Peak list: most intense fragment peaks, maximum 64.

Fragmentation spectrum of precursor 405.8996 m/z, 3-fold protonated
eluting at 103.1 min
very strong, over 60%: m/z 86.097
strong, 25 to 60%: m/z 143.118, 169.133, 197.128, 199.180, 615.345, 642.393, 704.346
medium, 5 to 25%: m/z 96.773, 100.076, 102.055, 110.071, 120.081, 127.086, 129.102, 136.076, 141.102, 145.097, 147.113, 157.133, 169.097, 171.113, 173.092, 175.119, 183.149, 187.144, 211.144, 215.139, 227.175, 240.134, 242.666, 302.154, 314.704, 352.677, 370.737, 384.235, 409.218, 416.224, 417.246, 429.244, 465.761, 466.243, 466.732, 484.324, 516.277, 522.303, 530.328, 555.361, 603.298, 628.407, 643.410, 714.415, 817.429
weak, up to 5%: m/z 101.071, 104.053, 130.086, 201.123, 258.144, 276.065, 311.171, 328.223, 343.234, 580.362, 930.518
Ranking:
#1 ATLLITHYQR (70%)
#2 ATILITHYQR (30%)
The I/L forms fit the peaks equally well.
Measured neutral mass: 1214.677 Da
Explained peaks for the first candidate: 175.119 y1 +R, 466.243 y3 +YQ, 603.298 y4 +H, 302.154 y4^2+, 704.346 y5 +T, 352.677 y5^2+, 817.429 y6 +I, 409.218 y6^2+, 930.518 y7 +L, 465.761 y7^2+, 522.303 y8^2+ +L, 173.092 b2 +AT, 145.097 a2, 328.223 TLL internal, 86.097 Imm-L/I, 101.071 Imm-Q, 110.071 Imm-H, 136.076 Imm-Y

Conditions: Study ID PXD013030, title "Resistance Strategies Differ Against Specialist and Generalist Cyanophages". Recorded for this sample: organism: Synechococcus; treatment: cyanophage infection. The peptides come from proteins digested with trypsin. Fragmentation was carried out by HCD, with Q Exactive as the instrument.